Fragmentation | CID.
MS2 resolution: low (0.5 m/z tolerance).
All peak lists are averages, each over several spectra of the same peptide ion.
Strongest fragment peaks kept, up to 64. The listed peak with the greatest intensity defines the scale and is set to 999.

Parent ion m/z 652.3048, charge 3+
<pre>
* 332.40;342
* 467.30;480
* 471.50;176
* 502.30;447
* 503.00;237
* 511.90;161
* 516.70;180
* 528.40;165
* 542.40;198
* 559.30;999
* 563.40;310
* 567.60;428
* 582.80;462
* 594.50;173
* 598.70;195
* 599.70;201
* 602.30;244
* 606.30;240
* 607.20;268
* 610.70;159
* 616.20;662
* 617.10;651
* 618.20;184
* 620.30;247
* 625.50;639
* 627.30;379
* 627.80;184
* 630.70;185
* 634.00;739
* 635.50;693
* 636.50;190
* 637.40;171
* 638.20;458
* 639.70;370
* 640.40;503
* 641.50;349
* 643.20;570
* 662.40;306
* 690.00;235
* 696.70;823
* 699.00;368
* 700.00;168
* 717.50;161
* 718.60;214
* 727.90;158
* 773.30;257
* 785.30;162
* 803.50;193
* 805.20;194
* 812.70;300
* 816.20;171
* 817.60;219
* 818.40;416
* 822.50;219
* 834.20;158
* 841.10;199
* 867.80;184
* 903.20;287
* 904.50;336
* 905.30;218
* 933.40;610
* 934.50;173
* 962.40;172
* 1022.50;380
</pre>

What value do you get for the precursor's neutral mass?
Evaluating 3 × (m/z − 1.00728) gives 1953.893 Da.

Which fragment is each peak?
332.40: y3 +GQK | 502.30: y5 +GI | 559.30: y6 +G | 773.30: y8 +DV | 933.40: y9 +C(cam) | 467.30: y9++ | 516.70: y10++ +V | 567.60: y11++ +T | 696.70: y13++ +VC(cam) | 818.40: y15++ +NE | 867.80: y16++ +V | 563.40: b5 | 662.40: b6 +V | 822.50: b7 +C(cam) | 1022.50: b9 +TV | 511.90: b9++ | 699.00: b12++ +C(cam)DV | 812.70: b15++ +GGI | 841.10: b16++ +G | 503.00: b9-H2O++ | 690.00: b12-H2O++ | 803.50: b15-H2O++ | 640.40: y7-H2O or b11-H2O++ | 934.50: y9 isotope

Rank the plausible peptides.
#1 GYVNEVC(cam)TVC(cam)DVGGIGQK	high

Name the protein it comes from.
Putative coatomer subunit alpha (SPBPJ4664.04, Q96WV5), residues 1182 to 1199.